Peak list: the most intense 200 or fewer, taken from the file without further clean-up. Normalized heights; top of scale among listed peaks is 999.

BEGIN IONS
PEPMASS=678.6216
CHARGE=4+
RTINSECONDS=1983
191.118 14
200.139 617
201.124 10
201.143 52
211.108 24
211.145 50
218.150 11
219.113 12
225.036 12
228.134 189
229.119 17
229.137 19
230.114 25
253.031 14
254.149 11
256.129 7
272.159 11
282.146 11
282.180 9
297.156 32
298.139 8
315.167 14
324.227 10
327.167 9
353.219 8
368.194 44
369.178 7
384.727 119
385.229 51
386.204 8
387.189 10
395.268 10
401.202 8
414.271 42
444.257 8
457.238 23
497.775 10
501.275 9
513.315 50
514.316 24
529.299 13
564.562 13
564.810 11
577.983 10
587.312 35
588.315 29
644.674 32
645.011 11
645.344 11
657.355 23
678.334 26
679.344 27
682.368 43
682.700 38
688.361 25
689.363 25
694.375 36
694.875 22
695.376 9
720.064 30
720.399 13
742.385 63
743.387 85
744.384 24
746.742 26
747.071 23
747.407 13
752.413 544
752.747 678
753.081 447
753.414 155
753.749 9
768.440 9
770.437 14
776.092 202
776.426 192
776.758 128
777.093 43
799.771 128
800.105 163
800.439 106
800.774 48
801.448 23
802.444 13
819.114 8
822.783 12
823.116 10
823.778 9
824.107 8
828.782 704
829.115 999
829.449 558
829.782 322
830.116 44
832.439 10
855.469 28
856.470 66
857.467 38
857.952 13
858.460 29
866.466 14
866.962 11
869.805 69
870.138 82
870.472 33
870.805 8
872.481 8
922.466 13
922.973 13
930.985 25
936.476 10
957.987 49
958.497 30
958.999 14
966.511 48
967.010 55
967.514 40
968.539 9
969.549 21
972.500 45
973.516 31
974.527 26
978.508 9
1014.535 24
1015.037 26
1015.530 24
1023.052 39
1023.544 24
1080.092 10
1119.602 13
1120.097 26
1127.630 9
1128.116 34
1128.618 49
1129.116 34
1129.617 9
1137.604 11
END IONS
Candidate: NISAAPLIAETSRPAPQPEPARPTAR [very high, 99%]
Formula: C117H195N37O37 | Calculated monoisotopic mass: 2710.4515 Da | Precursor error: +2.1 ppm | Share of listed intensity explained: 84% | Cleavages seen: 13 of 25 | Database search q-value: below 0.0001 | Protein match: Cell division protein FtsZ (ftsZ, B8H080) | Position in protein: 335-360 | Neutral mass: 2710.457 Da
Annotated peaks: 444.257 is y4, 384.727 is y7++, 497.775 is y9++, 694.375 is y13++, 866.466 is y16++, 577.983 is y16+++, 930.985 is y17++, 966.511 is y18++, 644.674 is y18+++, 1023.052 is y19++, 682.368 is y19+++, 720.064 is y20+++, 1128.116 is y21++, 752.413 is y21+++, 776.092 is y22+++, 799.771 is y23+++, 828.782 is y24+++, 228.134 is b2, 315.167 is b3, 386.204 is b4, 457.238 is b5, 857.952 is y16-NH3++, 922.466 is y17-NH3++, 957.987 is y18-NH3++, 1014.535 is y19-NH3++, 1119.602 is y21-NH3++, 211.108 is b2-NH3, 297.156 is b3-H2O, 298.139 is b3-NH3, 368.194 is b4-H2O, 369.178 is b4-NH3, 200.139 is a2, 201.124 is int IS, 211.145 is int PL, 230.114 is int SAA, 254.149 is int ISA-H2O, 272.159 is int ISA, 282.180 is int APL, 324.227 is int PLI, 327.167 is int SAAP, 353.219 is int AAPL, 395.268 is int APLI, 201.143 is a2 M+1, 229.137 is b2 M+1, 385.229 is y7++ M+1, 645.011 is y18+++ M+1, 645.344 is y18+++ M+2, 682.700 is y19+++ M+1, 694.875 is y13++ M+1, 695.376 is y13++ M+2, 720.399 is y20+++ M+1, 752.747 is y21+++ M+1, 753.081 is y21+++ M+2, 753.414 is y21+++ M+3, 776.426 is y22+++ M+1, 776.758 is y22+++ M+2, 777.093 is y22+++ M+3, 800.105 is y23+++ M+1, 800.439 is y23+++ M+2, 800.774 is y23+++ M+3, 829.115 is y24+++ M+1, 829.449 is y24+++ M+2, 829.782 is y24+++ M+3, 866.962 is y16++ M+1, 922.973 is y17-NH3++ M+1, 967.010 is y18++ M+1, 967.514 is y18++ M+2, 1015.037 is y19-NH3++ M+1, 1015.530 is y19-NH3++ M+2, 1023.544 is y19++ M+1, 1120.097 is y21-NH3++ M+1, 1128.618 is y21++ M+1, 1129.116 is y21++ M+2, 1129.617 is y21++ M+3
Looks chimeric with: AFYTALTPSQQK, charge 2, m/z 677.85; its peaks: 219.113 is b2, 587.312 is y5, 688.361 is y6, 801.448 is y7, 872.481 is y8

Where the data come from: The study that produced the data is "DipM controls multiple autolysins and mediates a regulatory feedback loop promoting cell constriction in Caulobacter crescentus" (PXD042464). Organism of origin: Caulobacter vibrioides. Experimental condition: strain: NA1000 derivative; material: cells; extract: anti-FLAG co-immunoprecipitation after formaldehyde crosslinking. The enzyme used for digestion was trypsin. The instrument was Q Exactive Plus, and the fragmentation method was HCD.